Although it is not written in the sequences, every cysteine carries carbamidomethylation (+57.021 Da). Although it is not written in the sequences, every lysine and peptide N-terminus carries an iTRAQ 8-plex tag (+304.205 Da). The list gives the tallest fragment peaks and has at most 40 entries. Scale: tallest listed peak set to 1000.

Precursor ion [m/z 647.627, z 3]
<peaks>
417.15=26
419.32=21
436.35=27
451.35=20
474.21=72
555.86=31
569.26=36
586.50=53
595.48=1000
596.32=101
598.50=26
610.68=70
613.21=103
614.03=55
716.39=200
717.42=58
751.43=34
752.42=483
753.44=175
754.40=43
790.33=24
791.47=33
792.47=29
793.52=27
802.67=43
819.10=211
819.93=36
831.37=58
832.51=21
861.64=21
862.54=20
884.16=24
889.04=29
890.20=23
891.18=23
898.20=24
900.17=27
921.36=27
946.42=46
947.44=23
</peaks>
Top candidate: GGW[+31.9898]DSRDDFSSGYR
Confidence in the match: good, 85%
Could also be: n/a
PTMs: dioxidation on W3 | Chemical formula: C75[13C]7H117N24[15N]O30 | Intensity explained: 67% | Cleavages seen: 7 of 13 | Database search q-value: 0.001 | Residues whose order the peaks leave open: W3-D4, S5-R6, S10-R14
Peaks accounted for:
<peaks>
417.15=26 [none]
419.32=21 [b2]
436.35=27 [none]
451.35=20 [none]
474.21=72 [none]
555.86=31 [b7²⁺]
569.26=36 [y5]
586.50=53 [none]
595.48=1000 [y10²⁺]
596.32=101 [none]
598.50=26 [none]
610.68=70 [none]
613.21=103 [b8²⁺]
614.03=55 [none]
716.39=200 [y6]
717.42=58 [y6 iso1]
751.43=34 [none]
752.42=483 [b4]
753.44=175 [b4 iso1]
754.40=43 [none]
790.33=24 [y13²⁺]
791.47=33 [none]
792.47=29 [none]
793.52=27 [none]
802.67=43 [none]
819.10=211 [none]
819.93=36 [none]
831.37=58 [y7]
832.51=21 [y7 iso1]
861.64=21 [none]
862.54=20 [none]
884.16=24 [none]
889.04=29 [none]
890.20=23 [none]
891.18=23 [none]
898.20=24 [none]
900.17=27 [none]
921.36=27 [none]
946.42=46 [y8]
947.44=23 [y8 iso1]
</peaks>

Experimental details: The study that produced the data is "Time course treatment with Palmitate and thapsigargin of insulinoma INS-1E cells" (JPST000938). The sample was sourced from Rattus rattus. The sample: material: INS-1E insulinoma cells; strain: INS-1E. Digestion protease: trypsin. For these measurements the instrument was LTQ Orbitrap Velos and fragmentation was done by CID. MS2 resolution: low (0.5 m/z tolerance).